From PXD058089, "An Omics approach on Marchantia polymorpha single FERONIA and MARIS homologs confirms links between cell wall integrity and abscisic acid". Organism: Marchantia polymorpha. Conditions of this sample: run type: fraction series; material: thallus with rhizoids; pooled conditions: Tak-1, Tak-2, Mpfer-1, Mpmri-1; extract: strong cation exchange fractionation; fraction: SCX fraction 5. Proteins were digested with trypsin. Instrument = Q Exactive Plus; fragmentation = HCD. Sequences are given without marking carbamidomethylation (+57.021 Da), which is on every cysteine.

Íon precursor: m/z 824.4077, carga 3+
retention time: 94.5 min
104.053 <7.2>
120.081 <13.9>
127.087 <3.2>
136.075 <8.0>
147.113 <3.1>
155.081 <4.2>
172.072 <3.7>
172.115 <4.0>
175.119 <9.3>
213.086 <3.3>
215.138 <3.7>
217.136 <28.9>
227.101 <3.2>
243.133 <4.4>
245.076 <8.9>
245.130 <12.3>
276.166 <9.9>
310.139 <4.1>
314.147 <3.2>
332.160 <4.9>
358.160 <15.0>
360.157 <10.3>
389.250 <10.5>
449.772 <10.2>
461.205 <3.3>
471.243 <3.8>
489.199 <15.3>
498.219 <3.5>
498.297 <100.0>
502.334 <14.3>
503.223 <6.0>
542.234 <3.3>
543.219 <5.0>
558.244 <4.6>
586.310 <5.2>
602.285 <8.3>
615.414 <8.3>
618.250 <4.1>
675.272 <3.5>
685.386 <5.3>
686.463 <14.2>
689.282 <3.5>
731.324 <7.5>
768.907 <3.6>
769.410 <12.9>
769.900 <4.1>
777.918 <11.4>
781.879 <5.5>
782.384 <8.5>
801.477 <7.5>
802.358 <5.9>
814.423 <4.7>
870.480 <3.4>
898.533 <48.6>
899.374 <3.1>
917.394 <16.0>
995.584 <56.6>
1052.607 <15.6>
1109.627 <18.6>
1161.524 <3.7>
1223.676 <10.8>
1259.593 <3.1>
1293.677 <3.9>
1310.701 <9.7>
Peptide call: MLDELEADPFSNGGPPDAILLTR
Probability correct: 0.99
Modified residues: none | Calculated monoisotopic mass: 2470.2050 Da | Explained intensity: 87% | Bonds covered: 20 of 22 | Protein match: Damage-control phosphatase ARMT1-like metal-binding domain-containing protein (AXG93_4542s1360, A0A176W2C0) | Protein positions: 207-229 | Precursor neutral mass: 2470.201 Da | Order taken from the database: M1-L2, P9-F10
Peaks accounted for: 175.119 -> y1; 276.166 -> y2; 389.250 -> y3; 502.334 -> y4; 615.414 -> y5; 686.463 -> y6; 801.477 -> y7; 898.533 -> y8; 449.772 -> y8^2; 995.584 -> y9; 498.297 -> y9^2; 1052.607 -> y10; 1109.627 -> y11; 1223.676 -> y12; 1310.701 -> y13; 777.918 -> y15^2; 245.130 -> b2; 360.157 -> b3; 489.199 -> b4; 602.285 -> b5; 731.324 -> b6; 802.358 -> b7; 917.394 -> b8; 1161.524 -> b10; 1293.677 -> y13-NH3; 768.907 -> y15-H2O^2; 769.410 -> y15-NH3^2; 899.374 -> b8-H2O; 217.136 -> a2; 332.160 -> a3; 461.205 -> a4; 127.087 -> int GP-CO; 155.081 -> int GP; 172.072 -> int NG; 213.086 -> int DP; 215.138 -> int LT; 243.133 -> int EL; 245.076 -> int DE; 310.139 -> int PPD; 358.160 -> int LDE; 471.243 -> int LDEL; 503.223 -> int PFSNG; 104.053 -> Imm-M; 120.081 -> Imm-F